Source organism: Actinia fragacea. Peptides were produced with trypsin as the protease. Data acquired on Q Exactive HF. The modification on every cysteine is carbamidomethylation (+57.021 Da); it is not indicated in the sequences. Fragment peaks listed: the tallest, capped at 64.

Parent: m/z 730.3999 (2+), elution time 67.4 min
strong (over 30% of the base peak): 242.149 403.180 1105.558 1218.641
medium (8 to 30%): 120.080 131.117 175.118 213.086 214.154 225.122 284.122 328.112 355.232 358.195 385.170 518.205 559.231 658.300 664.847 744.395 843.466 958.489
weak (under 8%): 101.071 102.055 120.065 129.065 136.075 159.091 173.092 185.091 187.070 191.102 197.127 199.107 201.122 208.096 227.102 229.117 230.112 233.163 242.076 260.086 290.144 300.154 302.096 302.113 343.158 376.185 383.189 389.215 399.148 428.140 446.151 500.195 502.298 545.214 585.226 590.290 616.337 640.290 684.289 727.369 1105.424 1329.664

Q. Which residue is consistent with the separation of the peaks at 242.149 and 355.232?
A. The gap comes to 113.083. The residue that fits is leucine or isoleucine (L/I), residue mass 113.084.

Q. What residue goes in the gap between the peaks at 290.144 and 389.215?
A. A difference of 99.071 is observed; it matches valine (V), residue mass 99.068.

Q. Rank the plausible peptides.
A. IQIFDVQNLVDR (prob. 99%)

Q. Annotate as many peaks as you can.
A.
- 101.071: Imm-Q
- 120.080: Imm-F
- 175.118: y1
- 214.154: a2
- 225.122: b2-NH3
- 242.149: b2
- 290.144: y2
- 343.158: internal-DVQ
- 355.232: b3
- 376.185: internal-IFD
- 389.215: y3
- 502.298: b4
- 616.337: y5
- 664.847: y11-H2O^2
- 727.369: y6-NH3
- 744.395: y6
- 843.466: y7
- 958.489: b8
- 1105.558: y9
- 1218.641: y10
- 1329.664: y11-NH3

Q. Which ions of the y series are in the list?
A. y1, y2, y3, y5, y6, y7, y9 and y10.